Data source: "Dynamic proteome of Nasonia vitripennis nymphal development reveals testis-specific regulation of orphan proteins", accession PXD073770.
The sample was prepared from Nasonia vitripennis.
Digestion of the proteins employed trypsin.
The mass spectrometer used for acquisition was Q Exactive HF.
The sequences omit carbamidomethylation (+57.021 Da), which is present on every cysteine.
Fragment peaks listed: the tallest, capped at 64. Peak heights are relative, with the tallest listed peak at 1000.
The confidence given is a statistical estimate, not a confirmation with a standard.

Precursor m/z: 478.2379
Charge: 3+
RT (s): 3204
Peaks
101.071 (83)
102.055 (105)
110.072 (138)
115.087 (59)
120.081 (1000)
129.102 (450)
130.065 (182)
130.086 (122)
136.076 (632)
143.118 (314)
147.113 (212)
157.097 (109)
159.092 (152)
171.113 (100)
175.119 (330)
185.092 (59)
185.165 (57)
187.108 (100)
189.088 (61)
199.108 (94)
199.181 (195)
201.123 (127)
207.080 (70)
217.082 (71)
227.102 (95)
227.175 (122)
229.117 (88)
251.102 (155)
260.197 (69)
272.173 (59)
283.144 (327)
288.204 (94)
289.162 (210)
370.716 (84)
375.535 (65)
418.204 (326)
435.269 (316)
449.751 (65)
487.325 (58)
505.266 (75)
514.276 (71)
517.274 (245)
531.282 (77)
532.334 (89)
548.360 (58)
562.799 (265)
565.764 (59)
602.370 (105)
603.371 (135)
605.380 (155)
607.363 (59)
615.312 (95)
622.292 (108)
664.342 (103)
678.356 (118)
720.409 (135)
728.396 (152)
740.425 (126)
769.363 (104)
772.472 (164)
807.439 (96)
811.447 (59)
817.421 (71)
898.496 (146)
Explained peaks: 101.07: a2, 102.06: imm(E), 110.07: imm(H), 120.08: imm(F), 175.12: y1, 289.16: y3, 418.20: y4, 517.27: y5, 622.29: b6, 664.34: y6, 769.36: b7
Interpretation: AGHNLEFFVEGGR
Probability correct: 99%
Alternative assignments: n/a
Modified residues: none; Elemental formula: C64H93N19O19; Monoisotopic mass: 1431.6895 Da; Matched intensity: 28%; Bond coverage: 6 of 12; Observed mass: 1431.692 Da